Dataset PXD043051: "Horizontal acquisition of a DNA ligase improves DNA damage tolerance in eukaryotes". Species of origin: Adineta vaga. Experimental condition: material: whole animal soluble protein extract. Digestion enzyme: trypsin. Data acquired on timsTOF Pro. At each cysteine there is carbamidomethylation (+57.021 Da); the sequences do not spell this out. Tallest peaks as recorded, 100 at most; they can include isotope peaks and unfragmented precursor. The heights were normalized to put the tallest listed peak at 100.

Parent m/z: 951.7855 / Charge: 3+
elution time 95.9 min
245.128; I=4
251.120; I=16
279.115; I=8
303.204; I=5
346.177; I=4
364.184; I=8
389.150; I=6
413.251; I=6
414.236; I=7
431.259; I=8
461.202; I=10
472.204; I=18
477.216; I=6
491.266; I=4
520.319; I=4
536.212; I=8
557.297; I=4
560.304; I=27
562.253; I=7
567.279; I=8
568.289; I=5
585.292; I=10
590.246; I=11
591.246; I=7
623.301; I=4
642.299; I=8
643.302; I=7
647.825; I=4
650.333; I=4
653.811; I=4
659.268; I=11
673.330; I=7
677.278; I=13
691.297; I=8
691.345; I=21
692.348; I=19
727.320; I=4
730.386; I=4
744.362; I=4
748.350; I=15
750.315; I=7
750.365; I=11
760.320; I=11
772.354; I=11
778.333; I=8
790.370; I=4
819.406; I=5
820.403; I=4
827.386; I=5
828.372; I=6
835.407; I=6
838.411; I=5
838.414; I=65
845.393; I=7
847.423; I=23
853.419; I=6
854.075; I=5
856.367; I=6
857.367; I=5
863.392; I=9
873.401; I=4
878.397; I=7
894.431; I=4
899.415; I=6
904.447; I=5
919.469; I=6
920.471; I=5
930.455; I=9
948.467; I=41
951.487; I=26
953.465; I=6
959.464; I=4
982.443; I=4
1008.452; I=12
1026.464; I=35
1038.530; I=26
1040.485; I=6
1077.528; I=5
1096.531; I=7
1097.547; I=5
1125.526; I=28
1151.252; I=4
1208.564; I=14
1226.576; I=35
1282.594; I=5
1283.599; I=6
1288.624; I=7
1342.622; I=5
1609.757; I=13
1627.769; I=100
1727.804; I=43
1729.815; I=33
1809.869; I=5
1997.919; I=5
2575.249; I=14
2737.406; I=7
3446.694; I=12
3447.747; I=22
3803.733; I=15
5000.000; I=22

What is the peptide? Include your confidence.
MFPTTGDLYVTPFTDESLFMEQVGK (firm, 99%)

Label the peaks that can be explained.
y14 at 1627.769 | y7 at 838.414 | b11 at 1226.576 | b9 at 1026.464 | b10 at 1125.526 | y5 at 560.304 | y9 at 1038.530 | y6 at 691.345 | y6 M+1 at 692.348 | internal-PTTGD at 472.204 | a2 at 251.120 | y23 at 2575.249 | b11-H2O at 1208.564 | internal-PFTDES at 677.278 | y14-H2O at 1609.757 | b9-H2O at 1008.452 | internal-PFTDE at 590.246 | internal-PFTD at 461.202 | internal-PTTGDL at 585.292 | b8 at 863.392 | y4 at 431.259 | internal-YVT at 364.184 | b2 at 279.115 | b8-H2O at 845.393 | y6-H2O at 673.330 | y4-NH3 at 414.236 | internal-PFTDE M+1 at 591.246 | b7 at 750.315 | y11 M+1 at 1283.599 | internal-MEQ at 389.150 | y4-H2O at 413.251 | b4 at 477.216 | a8 at 835.407 | y11 at 1282.594 | b18-H2O at 1997.919 | y3 at 303.204 | y16-H2O at 1809.869 | internal-FP at 245.128 | y6^2 at 346.177